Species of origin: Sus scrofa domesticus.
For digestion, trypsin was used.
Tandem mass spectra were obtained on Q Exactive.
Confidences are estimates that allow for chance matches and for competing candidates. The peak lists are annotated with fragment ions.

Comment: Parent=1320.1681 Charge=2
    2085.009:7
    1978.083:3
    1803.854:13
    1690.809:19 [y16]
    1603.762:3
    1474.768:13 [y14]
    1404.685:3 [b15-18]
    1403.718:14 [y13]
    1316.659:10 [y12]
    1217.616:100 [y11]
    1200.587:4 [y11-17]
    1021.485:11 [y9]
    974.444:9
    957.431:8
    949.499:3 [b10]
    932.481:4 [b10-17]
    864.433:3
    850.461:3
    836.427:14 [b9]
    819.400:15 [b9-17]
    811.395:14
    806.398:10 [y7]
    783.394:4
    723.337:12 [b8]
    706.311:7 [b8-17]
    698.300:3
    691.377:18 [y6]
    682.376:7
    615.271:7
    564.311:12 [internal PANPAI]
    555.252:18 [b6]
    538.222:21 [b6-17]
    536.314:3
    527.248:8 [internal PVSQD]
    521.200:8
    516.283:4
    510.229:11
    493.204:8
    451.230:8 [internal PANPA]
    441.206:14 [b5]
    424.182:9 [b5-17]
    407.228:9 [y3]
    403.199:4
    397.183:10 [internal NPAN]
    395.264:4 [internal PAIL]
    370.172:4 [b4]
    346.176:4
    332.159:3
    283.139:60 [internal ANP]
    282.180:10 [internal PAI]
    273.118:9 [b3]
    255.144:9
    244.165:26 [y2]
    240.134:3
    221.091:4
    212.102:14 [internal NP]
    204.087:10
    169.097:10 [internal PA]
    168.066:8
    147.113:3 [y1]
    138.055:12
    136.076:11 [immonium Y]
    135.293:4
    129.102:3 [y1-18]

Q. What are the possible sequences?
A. SANPANPAILSEASVPVSQDGNLYPK - near certain, 99%

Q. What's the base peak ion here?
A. The ion y11 gives the peak at m/z 1217.616; it corresponds to the last 11 residues (PVSQDGNLYPK), charge 1+.

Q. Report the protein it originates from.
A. Syndecan binding protein (SDCBP, A0A8D1PT18), residues 86 to 111.

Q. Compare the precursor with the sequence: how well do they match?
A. Computed m/z 1320.1692, giving -0.8 ppm error.